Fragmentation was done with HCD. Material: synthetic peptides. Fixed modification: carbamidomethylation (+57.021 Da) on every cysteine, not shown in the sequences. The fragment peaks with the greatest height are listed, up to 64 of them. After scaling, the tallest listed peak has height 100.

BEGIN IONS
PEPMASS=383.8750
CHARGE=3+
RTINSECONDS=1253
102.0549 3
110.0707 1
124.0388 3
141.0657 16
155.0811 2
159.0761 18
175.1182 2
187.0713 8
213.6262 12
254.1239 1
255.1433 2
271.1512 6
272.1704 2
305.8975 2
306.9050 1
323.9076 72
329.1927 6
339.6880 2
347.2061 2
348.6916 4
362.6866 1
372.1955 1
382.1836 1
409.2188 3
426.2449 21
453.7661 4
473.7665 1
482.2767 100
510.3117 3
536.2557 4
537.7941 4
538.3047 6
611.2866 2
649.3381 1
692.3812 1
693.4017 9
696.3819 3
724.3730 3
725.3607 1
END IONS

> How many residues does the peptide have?
Its length is 12 residues.

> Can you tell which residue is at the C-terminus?
Arginine, R.

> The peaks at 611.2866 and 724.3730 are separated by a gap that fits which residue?
The gap equals 113.0864 and corresponds to leucine or isoleucine (L/I), which has a residue mass of 113.0841.

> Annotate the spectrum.
175.12 y(1) +R | 272.17 y(2) +P | 329.19 y(3) +G | 426.24 y(4) +P | 213.63 y(4)(2+) | 693.40 y(7) +PGL | 347.21 y(7)(2+) | 453.77 y(9)(2+) +GR | 482.28 y(10)(2+) +G | 187.07 b(2) +GE | 611.29 b(7) | 724.37 b(8) +L | 362.69 b(8)(2+) | 255.14 y(2)-NH3 | 409.22 y(4)-NH3 | 473.77 y(10)-NH3(2+) | 537.79 y(11)-H2O(2+) | 536.26 b(6)-H2O | 159.08 a(2) | 696.38 a(8) | 155.08 int(PG) | 271.15 int(GGR) | 102.05 immonium E

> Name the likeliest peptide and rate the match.
  GEGGRPGLPGPR: high, 99%